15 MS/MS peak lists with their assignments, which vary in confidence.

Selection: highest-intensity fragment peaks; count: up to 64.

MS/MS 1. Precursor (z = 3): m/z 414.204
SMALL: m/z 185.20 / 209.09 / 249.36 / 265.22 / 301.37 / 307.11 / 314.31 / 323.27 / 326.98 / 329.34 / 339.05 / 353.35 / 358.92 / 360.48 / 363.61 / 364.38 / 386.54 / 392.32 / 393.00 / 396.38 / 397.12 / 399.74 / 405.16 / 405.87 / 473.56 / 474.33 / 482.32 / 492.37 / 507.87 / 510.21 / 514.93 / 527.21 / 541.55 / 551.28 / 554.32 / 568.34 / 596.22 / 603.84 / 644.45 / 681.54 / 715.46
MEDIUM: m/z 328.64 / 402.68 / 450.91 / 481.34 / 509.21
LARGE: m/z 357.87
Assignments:
y5++ 314.31
y6++ 357.87
y7++ 450.91
y8++ 507.87
b4 527.21
b3-H2O 323.27
b8-H2O++ 474.33
b4-H2O or y4-NH3 509.21
Top hit: EPNWSTHLEK (strong)
Calculated monoisotopic mass: 1239.5884 Da
Share of listed intensity explained: 55%
Order not shown by the fragments: E1-P2, T6-K10

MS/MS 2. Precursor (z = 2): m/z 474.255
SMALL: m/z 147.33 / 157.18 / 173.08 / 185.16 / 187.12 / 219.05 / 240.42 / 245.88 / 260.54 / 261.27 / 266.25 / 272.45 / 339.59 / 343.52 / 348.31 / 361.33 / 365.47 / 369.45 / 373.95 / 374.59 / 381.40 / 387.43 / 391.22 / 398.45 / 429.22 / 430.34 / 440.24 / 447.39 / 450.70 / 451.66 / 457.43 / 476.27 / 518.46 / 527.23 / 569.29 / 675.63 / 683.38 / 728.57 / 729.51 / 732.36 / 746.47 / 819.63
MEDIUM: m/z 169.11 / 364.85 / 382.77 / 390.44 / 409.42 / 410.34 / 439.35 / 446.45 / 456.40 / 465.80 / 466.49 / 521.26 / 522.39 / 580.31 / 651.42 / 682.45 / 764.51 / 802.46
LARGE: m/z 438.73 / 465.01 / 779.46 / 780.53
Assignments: no assignments
Top hit: no reliable match

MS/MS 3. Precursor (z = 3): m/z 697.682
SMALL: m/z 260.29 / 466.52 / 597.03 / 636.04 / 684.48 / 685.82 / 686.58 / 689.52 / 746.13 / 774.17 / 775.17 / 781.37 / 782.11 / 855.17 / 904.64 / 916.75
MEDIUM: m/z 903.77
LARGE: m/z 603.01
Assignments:
y13++ 746.13
y16++ 903.77
y16+++ 603.01
y17+++ 636.04
b17++ 916.75
Top hit: EGVPM(ox)ATPVFDGIKEEDIK (strong)
Calculated monoisotopic mass: 2090.0242 Da
Share of listed intensity explained: 81%
Order not shown by the fragments: E1-G2, P4-A6, T7-D17, I18-K19

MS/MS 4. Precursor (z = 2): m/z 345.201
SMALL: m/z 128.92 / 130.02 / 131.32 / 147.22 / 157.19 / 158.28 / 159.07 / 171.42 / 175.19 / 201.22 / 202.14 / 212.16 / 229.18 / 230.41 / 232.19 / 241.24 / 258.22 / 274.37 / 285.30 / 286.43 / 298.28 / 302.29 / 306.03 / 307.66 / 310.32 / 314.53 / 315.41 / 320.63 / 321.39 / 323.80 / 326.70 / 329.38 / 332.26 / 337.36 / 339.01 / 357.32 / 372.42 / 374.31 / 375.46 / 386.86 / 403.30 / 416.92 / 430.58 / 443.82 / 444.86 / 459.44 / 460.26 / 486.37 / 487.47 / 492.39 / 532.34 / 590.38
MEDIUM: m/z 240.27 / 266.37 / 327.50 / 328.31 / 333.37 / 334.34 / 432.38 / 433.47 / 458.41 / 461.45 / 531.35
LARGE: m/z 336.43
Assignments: no assignments
Top hit: no confident match

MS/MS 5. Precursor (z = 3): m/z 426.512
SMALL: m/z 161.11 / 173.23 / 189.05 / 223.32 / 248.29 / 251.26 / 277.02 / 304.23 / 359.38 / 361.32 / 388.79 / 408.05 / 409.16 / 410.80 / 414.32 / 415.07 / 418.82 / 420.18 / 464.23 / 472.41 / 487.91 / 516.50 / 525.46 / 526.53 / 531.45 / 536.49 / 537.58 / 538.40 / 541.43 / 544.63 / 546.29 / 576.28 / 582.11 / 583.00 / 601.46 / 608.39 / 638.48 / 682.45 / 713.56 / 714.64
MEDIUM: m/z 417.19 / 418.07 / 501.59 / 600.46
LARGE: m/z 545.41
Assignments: no assignments
Top hit: no reliable match

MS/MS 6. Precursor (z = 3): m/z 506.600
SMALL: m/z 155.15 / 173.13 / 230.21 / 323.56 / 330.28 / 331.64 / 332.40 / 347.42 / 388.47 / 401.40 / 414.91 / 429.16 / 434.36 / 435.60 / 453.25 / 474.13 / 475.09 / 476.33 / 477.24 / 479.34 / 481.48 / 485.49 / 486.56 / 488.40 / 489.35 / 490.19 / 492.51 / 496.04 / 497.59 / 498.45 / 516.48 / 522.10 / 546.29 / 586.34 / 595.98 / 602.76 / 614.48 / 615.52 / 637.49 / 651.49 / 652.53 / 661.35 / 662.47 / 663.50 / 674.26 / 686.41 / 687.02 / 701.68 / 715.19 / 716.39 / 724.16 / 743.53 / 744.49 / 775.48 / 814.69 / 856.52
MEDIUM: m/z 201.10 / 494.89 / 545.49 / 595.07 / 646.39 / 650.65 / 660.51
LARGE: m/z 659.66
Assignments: no assignments
Top hit: no confident match

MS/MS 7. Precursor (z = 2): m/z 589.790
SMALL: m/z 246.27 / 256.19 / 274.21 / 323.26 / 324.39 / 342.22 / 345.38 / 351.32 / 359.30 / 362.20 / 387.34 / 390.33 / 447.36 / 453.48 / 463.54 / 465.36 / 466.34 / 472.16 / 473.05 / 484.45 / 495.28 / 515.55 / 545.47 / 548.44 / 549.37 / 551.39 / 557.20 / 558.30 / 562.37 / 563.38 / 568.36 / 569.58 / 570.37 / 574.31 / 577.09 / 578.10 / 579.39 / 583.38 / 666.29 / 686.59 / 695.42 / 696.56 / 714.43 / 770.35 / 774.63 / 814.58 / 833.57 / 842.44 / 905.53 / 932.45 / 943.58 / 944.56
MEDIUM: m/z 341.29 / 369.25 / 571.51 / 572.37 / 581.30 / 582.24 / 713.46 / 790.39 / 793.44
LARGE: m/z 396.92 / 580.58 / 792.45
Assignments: no assignments
Top hit: no confident match

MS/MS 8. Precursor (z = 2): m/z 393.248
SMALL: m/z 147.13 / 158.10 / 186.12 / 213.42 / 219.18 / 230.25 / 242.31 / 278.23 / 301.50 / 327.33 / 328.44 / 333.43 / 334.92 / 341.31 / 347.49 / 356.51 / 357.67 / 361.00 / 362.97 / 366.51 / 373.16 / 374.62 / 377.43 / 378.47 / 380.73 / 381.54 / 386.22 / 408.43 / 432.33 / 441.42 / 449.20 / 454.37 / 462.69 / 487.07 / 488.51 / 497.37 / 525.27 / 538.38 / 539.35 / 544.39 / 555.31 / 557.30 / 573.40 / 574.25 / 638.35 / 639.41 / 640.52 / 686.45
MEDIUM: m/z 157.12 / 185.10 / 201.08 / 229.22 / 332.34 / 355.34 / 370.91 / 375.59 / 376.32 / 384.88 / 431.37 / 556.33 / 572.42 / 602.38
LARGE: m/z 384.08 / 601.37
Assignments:
y1 147.13
y3 332.34
y4 431.37
y5 544.39
y6 601.37
b2 185.10
b3 242.31
b4 355.34
b5 454.37
b7 639.41
a2 157.12
precursor-H2O++ 384.08
b4 isotope 356.51
y4 isotope 432.33
y6 isotope 602.38
Top hit: AIGLVGQK (strong)
Calculated monoisotopic mass: 784.4807 Da
Share of listed intensity explained: 53%
Order not shown by the fragments: A1-I2, G6-Q7

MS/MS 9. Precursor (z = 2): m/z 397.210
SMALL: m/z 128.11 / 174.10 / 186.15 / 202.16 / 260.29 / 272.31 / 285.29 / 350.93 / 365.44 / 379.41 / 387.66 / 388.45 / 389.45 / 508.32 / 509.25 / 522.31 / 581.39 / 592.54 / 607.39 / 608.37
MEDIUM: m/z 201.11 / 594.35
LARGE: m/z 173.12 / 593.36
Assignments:
y4 522.31
y5 593.36
b2 201.11
b3 272.31
a2 173.12
precursor-H2O++ 388.45
y5 isotope 594.35
Top hit: SIADM(ox)IK (moderate)

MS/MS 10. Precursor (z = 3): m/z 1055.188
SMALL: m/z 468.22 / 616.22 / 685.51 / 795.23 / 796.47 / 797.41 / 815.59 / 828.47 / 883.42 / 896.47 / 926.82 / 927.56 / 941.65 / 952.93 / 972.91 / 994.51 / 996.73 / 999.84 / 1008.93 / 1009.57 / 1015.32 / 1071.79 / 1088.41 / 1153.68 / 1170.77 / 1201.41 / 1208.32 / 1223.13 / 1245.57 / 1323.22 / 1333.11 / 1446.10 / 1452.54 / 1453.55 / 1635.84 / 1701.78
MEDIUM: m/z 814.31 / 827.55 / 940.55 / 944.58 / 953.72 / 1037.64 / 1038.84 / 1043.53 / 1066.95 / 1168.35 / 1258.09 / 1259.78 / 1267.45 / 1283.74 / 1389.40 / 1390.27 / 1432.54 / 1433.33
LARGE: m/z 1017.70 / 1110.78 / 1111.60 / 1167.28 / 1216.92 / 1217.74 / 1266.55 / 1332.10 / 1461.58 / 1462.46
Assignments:
y7 685.51
y14++ 795.23
y17++ 952.93
y18++ 1017.70
y19++ 1066.95
y20++ 1110.78
y21++ 1167.28
y22++ 1216.92
y23++ 1266.55
y24++ 1332.10
y25++ 1389.40
y26++ 1432.54
y27++ 1461.58
b9 944.58
b12 1259.78
y8-NH3 797.41
b6-NH3 616.22
b9-NH3 927.56
y8 or b8-NH3 814.31
Top hit: NQGSDMVVLSVENSDIYLQEKEPGSSPLK (very strong)
Calculated monoisotopic mass: 3162.5391 Da
Share of listed intensity explained: 54%
Order not shown by the fragments: N1-Q2, N13-D15, I16-E22, P23-K29

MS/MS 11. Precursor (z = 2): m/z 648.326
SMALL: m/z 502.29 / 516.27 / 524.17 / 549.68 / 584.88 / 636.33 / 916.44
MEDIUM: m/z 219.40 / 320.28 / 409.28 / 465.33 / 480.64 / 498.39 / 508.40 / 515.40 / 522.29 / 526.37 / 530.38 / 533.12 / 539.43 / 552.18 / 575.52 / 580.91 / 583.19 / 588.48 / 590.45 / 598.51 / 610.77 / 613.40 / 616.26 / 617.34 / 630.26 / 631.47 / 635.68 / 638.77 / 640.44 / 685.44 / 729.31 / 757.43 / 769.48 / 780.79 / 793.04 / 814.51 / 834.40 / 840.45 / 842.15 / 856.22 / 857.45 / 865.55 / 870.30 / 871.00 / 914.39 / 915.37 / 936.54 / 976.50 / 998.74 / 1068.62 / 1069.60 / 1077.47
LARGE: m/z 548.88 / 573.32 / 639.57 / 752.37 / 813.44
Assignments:
y3 409.28
y4 522.29
y5 685.44
y7 813.44
y8 976.50
y9 1077.47
y9++ 539.43
precursor-H2O++ 639.57
y7 isotope 814.51
Top hit: FATYGAYLAYR (moderate)

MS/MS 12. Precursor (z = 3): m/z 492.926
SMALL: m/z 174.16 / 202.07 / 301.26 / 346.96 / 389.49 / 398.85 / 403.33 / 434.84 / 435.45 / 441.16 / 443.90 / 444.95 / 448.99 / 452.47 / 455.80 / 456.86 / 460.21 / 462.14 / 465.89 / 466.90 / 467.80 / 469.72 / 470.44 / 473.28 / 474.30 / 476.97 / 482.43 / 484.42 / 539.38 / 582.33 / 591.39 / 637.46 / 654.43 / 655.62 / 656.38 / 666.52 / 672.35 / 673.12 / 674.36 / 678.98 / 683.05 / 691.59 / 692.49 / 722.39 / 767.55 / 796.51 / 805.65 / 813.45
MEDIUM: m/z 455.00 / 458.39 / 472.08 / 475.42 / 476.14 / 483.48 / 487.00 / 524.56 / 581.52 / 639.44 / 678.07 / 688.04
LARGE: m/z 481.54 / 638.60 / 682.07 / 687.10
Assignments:
y5 591.39
y6 692.49
y7++ 403.33
y9++ 524.56
y10++ 581.52
y11++ 638.60
y12++ 682.07
y12+++ 455.00
b2 202.07
b6 672.35
a2 174.16
precursor-H2O+++ 487.00
Top hit: NSNNELLTTTNKK (very strong)
Calculated monoisotopic mass: 1475.7580 Da
Share of listed intensity explained: 25%
Order not shown by the fragments: E5-L6, T9-K13

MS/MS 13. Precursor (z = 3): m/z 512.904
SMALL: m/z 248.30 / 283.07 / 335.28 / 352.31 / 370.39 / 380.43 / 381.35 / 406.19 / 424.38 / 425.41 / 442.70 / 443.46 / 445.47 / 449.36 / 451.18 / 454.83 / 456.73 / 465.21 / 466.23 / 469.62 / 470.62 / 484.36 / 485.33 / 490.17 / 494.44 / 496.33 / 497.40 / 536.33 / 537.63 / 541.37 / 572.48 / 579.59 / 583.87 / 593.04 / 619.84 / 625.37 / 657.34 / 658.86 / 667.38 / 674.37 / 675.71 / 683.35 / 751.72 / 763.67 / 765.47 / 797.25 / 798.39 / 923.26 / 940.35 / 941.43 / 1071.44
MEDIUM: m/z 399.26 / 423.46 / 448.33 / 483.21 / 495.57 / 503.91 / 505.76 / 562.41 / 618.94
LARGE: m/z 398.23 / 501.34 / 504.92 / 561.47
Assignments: no assignments
Top hit: unassigned

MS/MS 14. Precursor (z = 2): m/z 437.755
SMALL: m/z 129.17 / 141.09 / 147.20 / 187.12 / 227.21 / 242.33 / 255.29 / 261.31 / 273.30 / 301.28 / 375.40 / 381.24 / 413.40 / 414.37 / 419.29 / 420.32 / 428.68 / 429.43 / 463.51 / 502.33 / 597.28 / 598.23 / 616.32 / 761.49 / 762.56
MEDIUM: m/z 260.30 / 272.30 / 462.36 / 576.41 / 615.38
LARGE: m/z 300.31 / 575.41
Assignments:
y1 147.20
y2 260.30
y4 462.36
y5 575.41
y6 761.49
b2 300.31
b3 413.40
b5 615.38
b5-H2O 597.28
a2 272.30
b3 isotope 414.37
y4 isotope 463.51
y5 isotope 576.41
b5-H2O isotope 598.23
b5 isotope 616.32
y6 isotope 762.56
Top hit: IWISDIK (strong)
Calculated monoisotopic mass: 873.4960 Da
Share of listed intensity explained: 88%
Order not shown by the fragments: S4-D5

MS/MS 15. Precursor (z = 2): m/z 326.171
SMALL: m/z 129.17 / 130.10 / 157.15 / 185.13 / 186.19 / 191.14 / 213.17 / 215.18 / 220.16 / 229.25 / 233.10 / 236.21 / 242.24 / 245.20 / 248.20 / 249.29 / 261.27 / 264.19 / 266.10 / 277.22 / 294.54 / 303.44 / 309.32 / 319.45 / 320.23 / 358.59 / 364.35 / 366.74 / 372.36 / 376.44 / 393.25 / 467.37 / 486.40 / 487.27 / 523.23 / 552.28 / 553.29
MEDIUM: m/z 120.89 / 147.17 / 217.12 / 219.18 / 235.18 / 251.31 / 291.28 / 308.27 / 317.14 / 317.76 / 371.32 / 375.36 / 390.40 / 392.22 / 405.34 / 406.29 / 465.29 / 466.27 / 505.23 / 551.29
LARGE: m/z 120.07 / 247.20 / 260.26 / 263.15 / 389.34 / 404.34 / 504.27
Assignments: no assignments
Top hit: none found

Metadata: The study's record names Bathymodiolus thermophilus and Bathymodiolus azoricus. Sample conditions: material: gill tissue. Peptides were generated by digestion with trypsin. MS2 resolution: low (0.5 m/z tolerance).